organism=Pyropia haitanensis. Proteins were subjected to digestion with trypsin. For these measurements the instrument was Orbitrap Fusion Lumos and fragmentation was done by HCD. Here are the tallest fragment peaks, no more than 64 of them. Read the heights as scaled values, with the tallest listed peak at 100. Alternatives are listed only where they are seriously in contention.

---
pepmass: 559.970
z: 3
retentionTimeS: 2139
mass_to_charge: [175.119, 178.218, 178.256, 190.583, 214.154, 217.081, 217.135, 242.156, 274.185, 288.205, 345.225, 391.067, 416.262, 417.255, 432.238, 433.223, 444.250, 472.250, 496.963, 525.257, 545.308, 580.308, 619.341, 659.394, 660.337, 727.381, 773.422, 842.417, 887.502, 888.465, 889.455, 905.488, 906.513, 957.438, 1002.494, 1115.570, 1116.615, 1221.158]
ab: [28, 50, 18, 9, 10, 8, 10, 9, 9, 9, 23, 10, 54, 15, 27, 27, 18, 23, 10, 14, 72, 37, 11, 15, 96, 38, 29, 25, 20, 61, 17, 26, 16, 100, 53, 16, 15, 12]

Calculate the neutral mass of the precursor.
Neutral mass: 1676.888 Da; formula: (m/z − 1.00728) × 3.

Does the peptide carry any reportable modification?
No.

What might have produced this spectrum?
QIAHILGGDLDEAAVR 99%

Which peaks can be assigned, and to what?
mz,ion
660.34,y6
545.31,y5
888.47,b9-NH3
416.26,y4
1002.49,y10
773.42,y7
175.12,y1
432.24,b4-H2O
433.22,b4-NH3
905.49,b9
345.23,y3
1115.57,y11
659.39,b6-NH3
214.15,a2
274.19,y2

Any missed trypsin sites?
No site was missed.